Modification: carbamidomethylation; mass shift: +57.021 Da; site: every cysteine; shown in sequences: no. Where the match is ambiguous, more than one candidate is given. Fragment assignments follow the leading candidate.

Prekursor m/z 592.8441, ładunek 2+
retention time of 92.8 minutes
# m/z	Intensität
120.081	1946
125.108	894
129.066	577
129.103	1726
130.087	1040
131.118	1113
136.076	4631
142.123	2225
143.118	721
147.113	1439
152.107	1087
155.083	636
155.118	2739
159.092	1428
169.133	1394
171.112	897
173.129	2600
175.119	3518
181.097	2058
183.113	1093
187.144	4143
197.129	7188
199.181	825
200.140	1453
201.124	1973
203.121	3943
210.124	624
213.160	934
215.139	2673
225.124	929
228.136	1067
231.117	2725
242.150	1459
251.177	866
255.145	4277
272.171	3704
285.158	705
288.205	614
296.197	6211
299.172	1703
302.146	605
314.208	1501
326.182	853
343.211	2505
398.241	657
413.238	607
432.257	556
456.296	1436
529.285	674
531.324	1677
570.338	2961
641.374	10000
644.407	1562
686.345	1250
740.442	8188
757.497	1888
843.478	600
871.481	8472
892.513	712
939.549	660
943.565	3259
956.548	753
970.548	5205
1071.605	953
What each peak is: 143.118 -> internal VA-CO, 171.112 -> internal VA, 173.129 -> internal TV-CO, 175.119 -> y1, 183.113 -> internal TV-H2O, 187.144 -> a2, 197.129 -> b2-H2O, 200.140 -> internal NL-CO, 201.124 -> internal TV, 203.121 -> internal VM-CO, 215.139 -> b2, 228.136 -> internal NL, 231.117 -> internal VM, 255.145 -> y2-NH3, 272.171 -> y2, 285.158 -> internal VAN, 296.197 -> b3-H2O, 299.172 -> internal ANL, 314.208 -> b3, 326.182 -> y3-NH3, 343.211 -> y3, 398.241 -> internal VANL, 456.296 -> y4, 570.338 -> y5, 641.374 -> y6, 740.442 -> y7, 871.481 -> y8, 970.548 -> y9, 1071.605 -> y10
Hits:
1. LTVMVANLAPR [high]
Precursor error: -0.9 ppm | Matched intensity: 67% | Bond coverage: 10 of 10 | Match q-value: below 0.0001 | Species: Proteus mirabilis | Order not shown by the fragments: none
Further peaks fit a co-eluting peptide: IQADLIVIGSR [z=2] - 242.150 -> b2, 432.257 -> y4, 531.324 -> y5, 644.407 -> y6, 757.497 -> y7, 943.565 -> y9

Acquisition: The study covers Candida albicans and Proteus mirabilis HI4320. Recorded for this sample: strain: HI4320; medium: KBM cell culture medium; treatment: none (unconditioned medium); time: 5 h. Enzymatic digestion was performed using trypsin. Measured on Q Exactive HF.